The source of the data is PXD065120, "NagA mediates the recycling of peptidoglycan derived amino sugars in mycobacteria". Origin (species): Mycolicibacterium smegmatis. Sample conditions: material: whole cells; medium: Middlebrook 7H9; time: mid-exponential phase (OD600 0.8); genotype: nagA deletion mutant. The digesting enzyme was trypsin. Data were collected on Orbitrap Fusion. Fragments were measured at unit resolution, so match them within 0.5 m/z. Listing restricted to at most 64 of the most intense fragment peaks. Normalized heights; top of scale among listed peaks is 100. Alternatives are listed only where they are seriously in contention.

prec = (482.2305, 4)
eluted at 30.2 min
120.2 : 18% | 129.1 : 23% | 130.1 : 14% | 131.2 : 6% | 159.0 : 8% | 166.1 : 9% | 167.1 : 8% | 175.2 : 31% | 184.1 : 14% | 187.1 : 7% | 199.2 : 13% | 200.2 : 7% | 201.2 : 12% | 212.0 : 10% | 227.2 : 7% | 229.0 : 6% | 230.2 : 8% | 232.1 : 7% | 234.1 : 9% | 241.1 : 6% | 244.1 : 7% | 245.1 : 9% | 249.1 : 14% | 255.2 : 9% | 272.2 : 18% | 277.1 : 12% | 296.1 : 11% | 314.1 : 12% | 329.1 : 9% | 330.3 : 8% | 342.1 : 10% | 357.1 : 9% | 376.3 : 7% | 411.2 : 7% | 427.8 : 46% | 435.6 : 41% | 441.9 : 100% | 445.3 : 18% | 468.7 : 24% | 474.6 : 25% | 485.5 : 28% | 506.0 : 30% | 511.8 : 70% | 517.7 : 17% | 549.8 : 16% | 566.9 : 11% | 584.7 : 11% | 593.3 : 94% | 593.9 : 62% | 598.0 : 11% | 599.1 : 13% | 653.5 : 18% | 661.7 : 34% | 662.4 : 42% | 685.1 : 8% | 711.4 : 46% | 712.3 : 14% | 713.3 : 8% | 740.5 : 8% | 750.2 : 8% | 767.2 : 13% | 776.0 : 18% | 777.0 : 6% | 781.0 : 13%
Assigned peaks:
y1 +R	175.2
y3 +HV	411.2
y6^2 +RWT	427.8
y7^2 +D	485.5
y8^2 +E	549.8
y9^2 +S	593.3
y10^2 +H	661.7
y10^3	441.9
y11^2 +V	711.4
y12^2 +E	776.0
y13^3 +F	566.9
b2 +NN	229.0
b3 +F	376.3
b2-NH3	212.0
a2	201.2
imm. F	120.2
imm. W	159.0
Peptide: NNFEVHSEDRWTHVR [99%]
Chemical formula: C83H120N28O26; Monoisotopic mass: 1924.8929 Da; Mass error: +0.0 ppm; Source protein: Probable allantoicase (alc, I7FL39); Location: 138-152; Measured neutral mass: 1924.893 Da